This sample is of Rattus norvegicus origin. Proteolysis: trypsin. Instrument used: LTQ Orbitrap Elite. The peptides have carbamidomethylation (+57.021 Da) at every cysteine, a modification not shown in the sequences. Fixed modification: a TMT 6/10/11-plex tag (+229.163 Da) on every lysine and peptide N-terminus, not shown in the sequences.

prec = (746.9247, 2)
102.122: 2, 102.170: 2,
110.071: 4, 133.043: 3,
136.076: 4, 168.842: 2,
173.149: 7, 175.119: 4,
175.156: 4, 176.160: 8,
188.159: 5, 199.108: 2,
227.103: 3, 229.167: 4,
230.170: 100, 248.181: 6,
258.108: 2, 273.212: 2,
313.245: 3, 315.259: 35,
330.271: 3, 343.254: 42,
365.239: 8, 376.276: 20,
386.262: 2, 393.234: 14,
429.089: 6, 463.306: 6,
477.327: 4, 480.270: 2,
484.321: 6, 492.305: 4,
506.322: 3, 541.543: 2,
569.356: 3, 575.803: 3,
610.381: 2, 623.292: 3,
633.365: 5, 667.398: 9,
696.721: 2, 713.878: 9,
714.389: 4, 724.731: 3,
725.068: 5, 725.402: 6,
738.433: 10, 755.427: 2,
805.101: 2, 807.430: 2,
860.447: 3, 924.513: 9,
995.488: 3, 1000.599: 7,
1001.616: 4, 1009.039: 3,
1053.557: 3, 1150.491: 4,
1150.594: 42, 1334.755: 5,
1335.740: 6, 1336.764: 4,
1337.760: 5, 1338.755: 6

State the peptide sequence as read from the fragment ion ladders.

Taking the precursor at m/z 746.9247 with its charge of 2+, we get a neutral mass of 1491.835 Da.

Series: y; read from: C-terminus; start: water plus a proton (19.018):
y1 376.276: +357.258 = K(+229.16)
y2 463.306: +87.030 = S
y3 610.381: +147.075 = F
y4 667.398: +57.017 = G
y5 738.433: +71.035 = A
y 924.513: +186.080 = a gap that may be W, or A + D, or E + G (this step gives no order)
y 1053.557: +129.044 = E
y 1150.594: +97.037 = P
Mass difference, last y ion to MH+: 342.25 = L/I with the terminal +229.16

The b ladder begins at 1.007 (a proton) and is read from the N-terminus:
b1 343.254: +342.247 = L/I with the terminal +229.16
b3 569.356: +226.102 = a gap that may be E + P (this step gives no order)
b 755.427: +186.071 = a gap that may be W, or A + D, or E + G (this step gives no order)

What the steps support is LPE(186.071 Da)AGFSK; they leave the rest open. Each L may be isoleucine.

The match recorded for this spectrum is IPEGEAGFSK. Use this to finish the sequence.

The gap of 186.071 is GE, calculated 186.064.
Total: 1491.834 Da calculated, 1491.835 Da from the precursor.

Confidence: 99%
Peaks accounted for: {"230.170": "cleaved tag", "343.254": "b1", "1150.594": "y9", "315.259": "a1", "376.276": "y1", "738.433": "y5", "667.398": "y4", "924.513": "y7", "463.306": "y2", "569.356": "b3", "1053.557": "y8", "575.803": "y9(2+)", "610.381": "y3", "755.427": "b5", "258.108": "internal GEA"}